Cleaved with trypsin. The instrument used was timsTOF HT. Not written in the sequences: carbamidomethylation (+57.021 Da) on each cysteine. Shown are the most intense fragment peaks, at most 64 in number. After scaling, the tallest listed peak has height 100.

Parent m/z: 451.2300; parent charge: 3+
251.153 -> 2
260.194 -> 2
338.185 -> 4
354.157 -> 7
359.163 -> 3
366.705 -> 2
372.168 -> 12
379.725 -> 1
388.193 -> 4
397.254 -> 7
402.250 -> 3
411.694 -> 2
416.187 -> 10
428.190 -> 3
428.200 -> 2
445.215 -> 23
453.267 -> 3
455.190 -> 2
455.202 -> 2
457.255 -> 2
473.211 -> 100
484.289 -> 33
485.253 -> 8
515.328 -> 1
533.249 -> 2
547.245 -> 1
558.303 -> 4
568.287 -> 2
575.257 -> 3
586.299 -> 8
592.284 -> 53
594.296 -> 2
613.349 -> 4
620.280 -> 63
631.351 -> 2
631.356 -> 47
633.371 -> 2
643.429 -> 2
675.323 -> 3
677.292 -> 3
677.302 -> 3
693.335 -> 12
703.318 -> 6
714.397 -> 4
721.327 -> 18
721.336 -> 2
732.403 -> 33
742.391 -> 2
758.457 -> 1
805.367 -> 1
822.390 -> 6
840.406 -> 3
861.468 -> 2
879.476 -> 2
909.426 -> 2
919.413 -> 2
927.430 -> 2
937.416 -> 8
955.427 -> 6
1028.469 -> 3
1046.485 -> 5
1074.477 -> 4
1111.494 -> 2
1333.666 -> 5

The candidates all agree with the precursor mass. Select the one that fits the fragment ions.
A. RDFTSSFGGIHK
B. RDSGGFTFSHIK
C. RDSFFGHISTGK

Option B: RDSGGFTFSHIK. Tally of matched b and y ions: 2 for A, 13 for B and 1 for C.

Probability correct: 0.99
Matched peaks:
b_5 473.211
b_6 620.280
a_6 592.284
y_5 631.356
y_6 732.403
y_4 484.289
a_5 445.215
b_7 721.327
a_7 693.335
FSH internal 372.168
b_4 416.187
FSHI internal 485.253
b_9-H2O 937.416
y_3 397.254
FSH-H2O internal 354.157
b_7-H2O 703.318
b_9 955.427
y_6-H2O 714.397
b_10-H2O 1074.477
y_5-H2O 613.349
a_4 388.193
SHI internal 338.185
b_3 359.163
a_9 927.430
y_2 260.194
y_7-H2O 861.468
b_5-H2O 455.202
y_6 2+ 366.705
y_7 879.476
HI internal 251.153